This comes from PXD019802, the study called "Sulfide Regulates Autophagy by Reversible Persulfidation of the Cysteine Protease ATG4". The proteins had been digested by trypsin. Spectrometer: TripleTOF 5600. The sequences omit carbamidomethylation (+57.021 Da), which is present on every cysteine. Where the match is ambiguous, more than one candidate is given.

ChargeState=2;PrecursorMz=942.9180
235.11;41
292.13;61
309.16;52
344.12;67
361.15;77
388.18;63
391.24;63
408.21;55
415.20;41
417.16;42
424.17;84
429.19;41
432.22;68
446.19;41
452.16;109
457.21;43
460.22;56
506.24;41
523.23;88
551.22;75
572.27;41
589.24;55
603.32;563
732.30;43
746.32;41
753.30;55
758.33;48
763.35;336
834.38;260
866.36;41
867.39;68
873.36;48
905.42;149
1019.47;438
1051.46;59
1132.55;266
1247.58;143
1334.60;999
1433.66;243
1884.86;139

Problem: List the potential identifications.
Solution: YAGCVSDLNAACPDMLK, 0.99

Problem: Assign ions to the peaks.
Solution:
  1334.60 y12
  603.32 y5
  1019.47 y9
  763.35 y6
  1132.55 y10
  834.38 y7
  1433.66 y13
  905.42 y8
  1247.58 y11
  452.16 b4
  523.23 a5
  424.17 a4
  551.22 b5
  344.12 internal PDM
  391.24 y3
  292.13 b3
  1051.46 b10
  457.21 internal PDML
  746.32 y6-NH3
  866.36 b8

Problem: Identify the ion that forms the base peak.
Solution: That's y12 at m/z 1334.60, in other words the last 12 residues (SDLNAACPDMLK), charge 1+.

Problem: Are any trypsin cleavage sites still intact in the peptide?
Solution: It has none.

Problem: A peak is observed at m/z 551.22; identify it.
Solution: The ion b5 accounts for m/z 551.22: the first 5 residues (YAGCV), charge 1+.